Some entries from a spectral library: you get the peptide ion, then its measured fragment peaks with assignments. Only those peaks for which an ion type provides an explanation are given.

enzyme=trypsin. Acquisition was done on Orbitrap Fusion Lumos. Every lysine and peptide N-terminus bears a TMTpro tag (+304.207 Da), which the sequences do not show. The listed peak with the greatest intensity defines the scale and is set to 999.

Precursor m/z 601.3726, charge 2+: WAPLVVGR
m/z: 175.12 ab: 427 label: y1
m/z: 215.11 ab: 263 label: y2-NH3
m/z: 232.14 ab: 154 label: y2
m/z: 305.21 ab: 696 label: tag ion
m/z: 310.21 ab: 344 label: internal-PLV
m/z: 314.18 ab: 208 label: y3-NH3
m/z: 331.21 ab: 129 label: y3
m/z: 381.25 ab: 191 label: internal-APLV
m/z: 409.28 ab: 181 label: internal-PLVV
m/z: 463.30 ab: 347 label: a1
m/z: 491.29 ab: 474 label: b1
m/z: 562.33 ab: 999 label: b2
m/z: 592.36 ab: 152 label: p-H2O++
m/z: 623.39 ab: 301 label: y6-NH3
m/z: 640.41 ab: 771 label: y6
m/z: 711.45 ab: 638 label: y7
m/z: 772.47 ab: 900 label: b4
m/z: 871.54 ab: 524 label: b5
Probability: 99%

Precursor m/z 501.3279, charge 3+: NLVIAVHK
m/z: 110.07 ab: 246 label: immonium H
m/z: 294.69 ab: 454 label: y2++
m/z: 305.21 ab: 168 label: tag ion
m/z: 308.17 ab: 47 label: internal-AVH
m/z: 344.23 ab: 56 label: y3++
m/z: 419.26 ab: 224 label: b1
m/z: 451.32 ab: 999 label: y1
m/z: 504.34 ab: 81 label: a2
m/z: 532.34 ab: 570 label: b2
m/z: 588.38 ab: 520 label: y2
m/z: 631.41 ab: 721 label: b3
m/z: 687.44 ab: 91 label: y3
m/z: 744.49 ab: 367 label: b4
m/z: 758.48 ab: 179 label: y4
m/z: 815.53 ab: 323 label: b5
m/z: 871.57 ab: 70 label: y5
m/z: 914.60 ab: 92 label: b6
Probability: 99%

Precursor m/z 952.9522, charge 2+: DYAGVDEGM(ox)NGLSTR
m/z: 175.12 ab: 26 label: y1
m/z: 420.24 ab: 121 label: b1
m/z: 555.31 ab: 25 label: a2
m/z: 583.30 ab: 44 label: b2
m/z: 647.35 ab: 20 label: y6
m/z: 654.34 ab: 41 label: b3
m/z: 711.36 ab: 24 label: b4
m/z: 782.44 ab: 19 label: a5
m/z: 787.40 ab: 43 label: y8-CH4SO
m/z: 810.43 ab: 41 label: b5
m/z: 851.40 ab: 23 label: y8
m/z: 916.44 ab: 118 label: y9-CH4SO
m/z: 920.95 ab: 999 label: p-CH4SO++
m/z: 925.46 ab: 81 label: b6
m/z: 943.94 ab: 33 label: p-H2O++
m/z: 980.44 ab: 50 label: y9
m/z: 1031.48 ab: 32 label: y10-CH4SO
m/z: 1054.50 ab: 27 label: b7
m/z: 1187.56 ab: 39 label: y12-CH4SO
m/z: 1258.60 ab: 33 label: y13-CH4SO
m/z: 1421.67 ab: 100 label: y14-CH4SO
m/z: 1485.66 ab: 24 label: y14
m/z: 1611.73 ab: 32 label: b13-H2O
m/z: 1713.76 ab: 22 label: b14-NH3
Probability: 99%

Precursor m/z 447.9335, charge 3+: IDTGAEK
m/z: 226.16 ab: 71 label: y1++
m/z: 281.68 ab: 187 label: y2-H2O++
m/z: 305.21 ab: 292 label: tag ion
m/z: 390.30 ab: 96 label: a1
m/z: 418.30 ab: 436 label: b1
m/z: 451.32 ab: 999 label: y1
m/z: 533.33 ab: 571 label: b2
m/z: 562.35 ab: 210 label: y2-H2O
m/z: 580.36 ab: 450 label: y2
m/z: 616.36 ab: 71 label: b3-H2O
m/z: 634.37 ab: 154 label: b3
m/z: 673.39 ab: 155 label: b4-H2O
m/z: 691.39 ab: 806 label: b4
m/z: 734.44 ab: 58 label: a5
m/z: 762.43 ab: 130 label: b5
Probability: 98%